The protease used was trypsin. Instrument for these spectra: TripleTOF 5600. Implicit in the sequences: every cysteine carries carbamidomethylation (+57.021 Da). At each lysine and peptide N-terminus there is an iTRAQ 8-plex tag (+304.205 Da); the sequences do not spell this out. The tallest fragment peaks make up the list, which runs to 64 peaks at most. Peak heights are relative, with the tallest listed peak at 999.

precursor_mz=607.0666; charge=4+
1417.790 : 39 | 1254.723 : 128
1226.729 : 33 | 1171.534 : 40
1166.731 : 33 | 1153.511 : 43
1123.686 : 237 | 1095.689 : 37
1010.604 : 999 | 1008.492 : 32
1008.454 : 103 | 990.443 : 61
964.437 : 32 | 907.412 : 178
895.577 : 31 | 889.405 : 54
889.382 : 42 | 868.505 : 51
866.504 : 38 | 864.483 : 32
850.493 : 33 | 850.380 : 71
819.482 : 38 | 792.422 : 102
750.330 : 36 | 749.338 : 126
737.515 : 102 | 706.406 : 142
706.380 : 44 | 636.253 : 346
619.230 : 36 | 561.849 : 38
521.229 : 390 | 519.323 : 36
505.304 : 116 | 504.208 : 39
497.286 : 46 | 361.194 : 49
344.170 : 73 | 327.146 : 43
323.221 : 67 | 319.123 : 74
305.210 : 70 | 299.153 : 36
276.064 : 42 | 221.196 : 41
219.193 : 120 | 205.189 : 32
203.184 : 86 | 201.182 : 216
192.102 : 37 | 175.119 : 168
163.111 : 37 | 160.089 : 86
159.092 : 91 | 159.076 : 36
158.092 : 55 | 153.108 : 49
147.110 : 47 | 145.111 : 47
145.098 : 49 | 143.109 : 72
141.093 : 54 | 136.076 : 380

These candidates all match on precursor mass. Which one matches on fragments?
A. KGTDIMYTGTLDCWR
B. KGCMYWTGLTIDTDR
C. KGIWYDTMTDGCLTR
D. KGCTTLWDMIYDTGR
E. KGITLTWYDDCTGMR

KGTDIMYTGTLDCWR, listed as A.

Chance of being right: 99%
Peak assignments: [(175.12, "y1"), (361.19, "y2"), (521.23, "y3"), (636.25, "y4"), (749.34, "y5"), (850.38, "y6"), (907.41, "y7"), (1008.45, "y8"), (1171.53, "y9"), (737.52, "b1"), (895.58, "b3"), (1010.60, "b4"), (1123.69, "b5"), (1254.72, "b6"), (1417.79, "b7"), (158.09, "y1-NH3"), (344.17, "y2-NH3"), (504.21, "y3-NH3"), (619.23, "y4-NH3"), (889.41, "y7-H2O"), (990.44, "y8-H2O"), (1153.51, "y9-H2O"), (497.29, "b4-NH3++"), (1095.69, "a5"), (1226.73, "a6"), (159.08, "GT internal"), (276.06, "DC internal"), (136.08, "immonium Y"), (159.09, "immonium W"), (305.21, "cleaved tag")]